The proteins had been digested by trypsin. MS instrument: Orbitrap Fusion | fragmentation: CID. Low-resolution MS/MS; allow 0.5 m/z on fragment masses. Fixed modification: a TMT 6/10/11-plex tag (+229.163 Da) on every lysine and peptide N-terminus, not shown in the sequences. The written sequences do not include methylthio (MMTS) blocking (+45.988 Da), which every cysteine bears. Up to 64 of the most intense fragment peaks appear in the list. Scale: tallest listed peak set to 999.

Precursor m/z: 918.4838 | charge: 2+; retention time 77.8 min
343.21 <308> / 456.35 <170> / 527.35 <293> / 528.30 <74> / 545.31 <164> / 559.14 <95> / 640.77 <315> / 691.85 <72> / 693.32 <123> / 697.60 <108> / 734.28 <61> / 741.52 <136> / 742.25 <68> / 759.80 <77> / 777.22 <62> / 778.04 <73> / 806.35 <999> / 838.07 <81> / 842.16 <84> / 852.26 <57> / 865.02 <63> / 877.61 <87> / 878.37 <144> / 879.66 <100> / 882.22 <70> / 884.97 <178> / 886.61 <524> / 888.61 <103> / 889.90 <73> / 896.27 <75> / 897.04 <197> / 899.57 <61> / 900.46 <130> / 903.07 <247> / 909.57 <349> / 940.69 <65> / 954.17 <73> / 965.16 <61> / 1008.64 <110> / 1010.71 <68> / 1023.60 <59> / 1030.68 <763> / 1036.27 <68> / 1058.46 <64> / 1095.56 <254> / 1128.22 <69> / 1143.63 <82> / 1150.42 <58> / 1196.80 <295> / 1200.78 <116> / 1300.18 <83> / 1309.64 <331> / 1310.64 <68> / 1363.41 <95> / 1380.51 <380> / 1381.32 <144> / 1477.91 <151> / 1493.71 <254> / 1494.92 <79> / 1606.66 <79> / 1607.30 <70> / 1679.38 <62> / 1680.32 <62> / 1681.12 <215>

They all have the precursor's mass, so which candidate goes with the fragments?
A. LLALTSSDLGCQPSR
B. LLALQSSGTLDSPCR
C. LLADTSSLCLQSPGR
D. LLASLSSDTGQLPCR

A, namely LLALTSSDLGCQPSR. Matched ions (b and y): 17 for A, 8 for B, 8 for C and 6 for D.

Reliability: near certain
Peak labels:
343.21 → b1
456.35 → b2
527.35 → b3
528.30 → b3 iso1
640.77 → b4
693.32 → y6
741.52 → b5
806.35 → y7
909.57 → precursor-H2O++
1008.64 → y9
1030.68 → b8
1095.56 → y10
1143.63 → b9
1196.80 → y11
1200.78 → b10
1309.64 → y12
1310.64 → y12 iso1
1380.51 → y13
1381.32 → y13 iso1
1477.91 → b12
1493.71 → y14